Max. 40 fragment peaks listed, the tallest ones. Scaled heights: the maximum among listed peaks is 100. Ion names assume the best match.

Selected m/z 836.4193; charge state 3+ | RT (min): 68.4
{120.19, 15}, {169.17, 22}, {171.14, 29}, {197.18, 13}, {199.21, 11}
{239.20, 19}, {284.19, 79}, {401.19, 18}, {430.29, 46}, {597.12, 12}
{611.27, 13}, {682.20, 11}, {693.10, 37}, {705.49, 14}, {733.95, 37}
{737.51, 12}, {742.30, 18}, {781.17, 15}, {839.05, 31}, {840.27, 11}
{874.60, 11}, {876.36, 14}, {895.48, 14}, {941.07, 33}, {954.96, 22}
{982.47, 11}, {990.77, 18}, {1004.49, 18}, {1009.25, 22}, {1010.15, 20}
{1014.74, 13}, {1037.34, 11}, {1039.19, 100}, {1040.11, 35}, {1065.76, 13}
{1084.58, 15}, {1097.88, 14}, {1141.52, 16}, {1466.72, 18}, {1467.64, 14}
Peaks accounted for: 430.29 (y4), 1084.58 (y9), 1141.52 (y10 +G), 1466.72 (y13 +PVE), 733.95 (y13 2+), 839.05 (y15 2+ +PL), 982.47 (b17 2+), 199.21 (a2), 120.19 (F immonium), 1467.64 (y13 isotope)
Possible identities:
1) LLFPVC(+57.02)TPLPVEGELC(+57.02)HDPASR: 90%
Formula: C111H175N29O33S2 | Share of listed intensity explained: 24% | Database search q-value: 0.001 | Protein: Dickkopf-related protein 3 (DKK3, Q9UBP4) | Residues: 226-247

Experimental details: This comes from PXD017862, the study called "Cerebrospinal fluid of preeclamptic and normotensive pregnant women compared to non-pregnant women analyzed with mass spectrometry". Sample source (organism): Homo sapiens. Conditions of this sample: material: cerebrospinal fluid; clinical group: non-pregnant. Protein cleavage by trypsin. Instrument used: Orbitrap Fusion Lumos. Fragmentation used: HCD. MS2 resolution: low (0.5 m/z tolerance).